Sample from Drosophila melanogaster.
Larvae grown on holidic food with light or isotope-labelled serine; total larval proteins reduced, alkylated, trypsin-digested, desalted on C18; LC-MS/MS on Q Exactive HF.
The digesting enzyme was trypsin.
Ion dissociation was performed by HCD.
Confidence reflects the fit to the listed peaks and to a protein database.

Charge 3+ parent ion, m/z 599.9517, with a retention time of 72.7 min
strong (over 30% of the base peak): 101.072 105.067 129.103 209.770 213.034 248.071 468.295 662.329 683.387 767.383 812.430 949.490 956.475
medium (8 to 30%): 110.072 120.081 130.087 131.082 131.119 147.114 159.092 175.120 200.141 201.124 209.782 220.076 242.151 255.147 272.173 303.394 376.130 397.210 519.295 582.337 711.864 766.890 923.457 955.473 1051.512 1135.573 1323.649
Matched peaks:
101.07,imm Q
110.07,imm H
159.09,imm W
175.12,y1
220.08,a2
248.07,b2
255.15,y2-NH3
272.17,y2
376.13,b3
468.30,y4
582.34,y5
662.33,y11++
683.39,y6
711.86,y12++
766.89,y13-H2O++
767.38,y13-NH3++
812.43,y7
949.49,y8
1135.57,y9
1323.65,y11
Assignment: SC[Carbamidomethyl]QVSTWHETNPVPR, probability 99%
Molecular formula: C76H116N24O25S
Theoretical neutral mass: 1796.8264 Da
Error: +3.8 ppm
Intensity explained: 51%
Bonds covered: 11 of 14
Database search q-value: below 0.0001
Residues the ladder does not order: S1-C2, S5-T6, P12-V13